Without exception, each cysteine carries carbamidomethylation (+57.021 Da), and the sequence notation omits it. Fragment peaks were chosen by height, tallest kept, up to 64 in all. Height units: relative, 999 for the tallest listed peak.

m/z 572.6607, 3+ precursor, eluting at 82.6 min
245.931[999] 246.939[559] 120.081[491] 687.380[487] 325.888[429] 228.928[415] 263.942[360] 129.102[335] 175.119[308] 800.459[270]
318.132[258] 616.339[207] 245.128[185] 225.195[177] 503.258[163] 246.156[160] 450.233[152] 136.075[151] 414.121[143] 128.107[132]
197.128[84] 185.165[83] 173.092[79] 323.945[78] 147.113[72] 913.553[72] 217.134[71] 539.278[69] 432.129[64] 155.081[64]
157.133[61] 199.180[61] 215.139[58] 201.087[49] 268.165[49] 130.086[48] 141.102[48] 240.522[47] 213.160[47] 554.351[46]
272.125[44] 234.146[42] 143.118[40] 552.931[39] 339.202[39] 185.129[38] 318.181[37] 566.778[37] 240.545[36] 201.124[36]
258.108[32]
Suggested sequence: EAALTAFVLIALQEAR
Estimated confidence: confident, 99%
Modifications: none
Monoisotopic mass: 1714.9618 Da
Precursor error: -0.9 ppm
Share of listed intensity explained: 30%
Backbone bonds with an ion: 9 of 15
Precursor neutral mass: 1714.960 Da
Ion assignments: 175.119 = y1; 246.156 = y2; 503.258 = y4; 616.339 = y5; 687.380 = y6; 800.459 = y7; 913.553 = y8; 201.087 = b2; 272.125 = b3; 539.278 = b6-H2O; 173.092 = a2; 318.181 = int. AFV; 120.081 = immonium F

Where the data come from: Cleaved with trypsin. Data acquired on Q Exactive.